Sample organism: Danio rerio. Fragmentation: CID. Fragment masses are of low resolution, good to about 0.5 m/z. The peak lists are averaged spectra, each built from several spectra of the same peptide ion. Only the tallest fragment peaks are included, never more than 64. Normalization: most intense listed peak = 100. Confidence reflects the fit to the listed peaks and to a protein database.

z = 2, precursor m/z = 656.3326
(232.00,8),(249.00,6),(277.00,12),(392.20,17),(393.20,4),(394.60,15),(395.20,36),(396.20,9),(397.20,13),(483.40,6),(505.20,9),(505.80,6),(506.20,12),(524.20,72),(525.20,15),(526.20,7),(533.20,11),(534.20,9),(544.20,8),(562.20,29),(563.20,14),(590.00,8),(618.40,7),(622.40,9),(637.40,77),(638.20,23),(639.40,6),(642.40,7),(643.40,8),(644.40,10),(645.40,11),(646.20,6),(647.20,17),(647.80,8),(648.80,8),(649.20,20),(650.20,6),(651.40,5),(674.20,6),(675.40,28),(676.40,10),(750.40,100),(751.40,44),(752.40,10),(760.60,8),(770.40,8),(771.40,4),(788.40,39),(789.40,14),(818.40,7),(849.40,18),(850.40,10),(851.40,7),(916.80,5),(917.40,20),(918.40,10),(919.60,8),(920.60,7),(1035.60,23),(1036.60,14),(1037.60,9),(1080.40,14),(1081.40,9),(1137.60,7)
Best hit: FEDAVLLEYGR
Assignment confidence: 0.99
Modified residues: none
Calculated mass: 1310.6507 Da
Explained intensity: 70%
Bonds covered: 9 of 10
Order not fixed by the main ion series: F1-E2
Marked peaks: y2 at 232.00 | y3 at 395.20 | y4 at 524.20 | y5 at 637.40 | y6 at 750.40 | y7 at 849.40 | y9 at 1035.60 | b2 at 277.00 | b3 at 392.20 | b5 at 562.20 | b6 at 675.40 | b7 at 788.40 | b8 at 917.40 | b9 at 1080.40 | b10 at 1137.60 | y4-H2O at 506.20 | b5-H2O at 544.20 | b7-H2O at 770.40 | a2 at 249.00 | b3 M+1 at 393.20 | y3 M+1 at 396.20 | y4 M+1 at 525.20 | b5 M+1 at 563.20 | b6 M+1 at 676.40 | y6 M+1 at 751.40 | b7-H2O M+1 at 771.40 | b7 M+1 at 789.40 | y7 M+1 at 850.40 | b8 M+1 at 918.40 | y9 M+1 at 1036.60 | b9 M+1 at 1081.40